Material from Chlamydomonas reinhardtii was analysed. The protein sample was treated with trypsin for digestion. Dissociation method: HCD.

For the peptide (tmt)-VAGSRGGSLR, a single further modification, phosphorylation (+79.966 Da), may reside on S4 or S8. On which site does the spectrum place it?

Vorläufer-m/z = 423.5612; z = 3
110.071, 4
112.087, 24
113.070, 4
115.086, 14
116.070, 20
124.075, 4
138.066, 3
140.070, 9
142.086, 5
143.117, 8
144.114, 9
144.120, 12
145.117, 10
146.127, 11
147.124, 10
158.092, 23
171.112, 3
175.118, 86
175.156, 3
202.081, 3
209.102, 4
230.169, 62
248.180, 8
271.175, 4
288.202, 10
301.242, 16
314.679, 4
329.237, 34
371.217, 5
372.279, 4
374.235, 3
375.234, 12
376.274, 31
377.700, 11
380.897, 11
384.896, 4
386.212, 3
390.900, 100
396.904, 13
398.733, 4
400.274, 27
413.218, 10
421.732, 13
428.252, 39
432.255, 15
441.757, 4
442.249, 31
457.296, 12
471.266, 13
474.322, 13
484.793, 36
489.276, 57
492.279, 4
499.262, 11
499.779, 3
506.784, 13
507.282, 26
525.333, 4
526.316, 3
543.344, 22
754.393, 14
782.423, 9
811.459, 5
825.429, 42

A modification at S4 accounts for y3+ at 375.234, y4+ at 432.255 and y5+ at 489.276, whereas one at S8 does not. The site is S4: (tmt)-VAGS(ph)RGGSLR.

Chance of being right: 99%
Fragment matches:
imm R-NH3 112.087
y1-NH3+ 158.092
y1+ 175.118
internal GGS 202.081
cleaved tag 230.169
y2-NH3+ 271.175
y2+ 288.202
a1+ 301.242
y6-NH3++ 314.679
b1+ 329.237
a2+ 372.279
y3+ 375.234
y8-H3PO4++ 386.212
precursor-H3PO4+++ 390.900
b7-H3PO4++ 398.733
b2+ 400.274
y9-H3PO4++ 421.732
y4+ 432.255
b8-H3PO4++ 442.249
b3+ 457.296
y5-H2O+ 471.266
y5+ 489.276
b4-H3PO4+ 526.316